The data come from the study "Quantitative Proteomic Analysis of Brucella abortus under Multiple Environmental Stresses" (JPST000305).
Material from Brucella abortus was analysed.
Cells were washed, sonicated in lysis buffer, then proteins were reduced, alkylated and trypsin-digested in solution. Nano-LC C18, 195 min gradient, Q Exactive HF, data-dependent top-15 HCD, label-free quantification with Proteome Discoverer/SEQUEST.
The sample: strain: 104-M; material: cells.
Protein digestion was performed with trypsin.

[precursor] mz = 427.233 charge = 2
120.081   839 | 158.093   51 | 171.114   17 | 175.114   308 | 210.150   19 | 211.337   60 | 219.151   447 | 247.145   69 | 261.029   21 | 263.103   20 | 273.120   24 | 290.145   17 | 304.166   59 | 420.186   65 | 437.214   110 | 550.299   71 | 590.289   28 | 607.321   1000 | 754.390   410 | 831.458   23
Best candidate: VFGLFDR
Estimated probability: 0.99
Calculated monoisotopic mass: 852.4494 Da | Share of listed intensity explained: 88% | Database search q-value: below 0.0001 | From protein: Adenine deaminase (ade, Q578E4) | Position in protein: 324-330 | Taxon: Brucella abortus | Order taken from the database: D6-R7
Labelled peaks:
120.081   839 immonium F | 158.093   51 y1-17 | 171.114   17 internal-GL | 175.114   308 ? | 210.150   19 ? | 211.337   60 ? | 219.151   447 a2 | 247.145   69 b2 | 261.029   21 ? | 263.103   20 internal-FD | 273.120   24 y2-17 | 290.145   17 y2 | 304.166   59 b3 | 420.186   65 y3-17 | 437.214   110 y3 | 550.299   71 y4 | 590.289   28 y5-17 | 607.321   1000 y5 | 754.390   410 y6 | 831.458   23 ?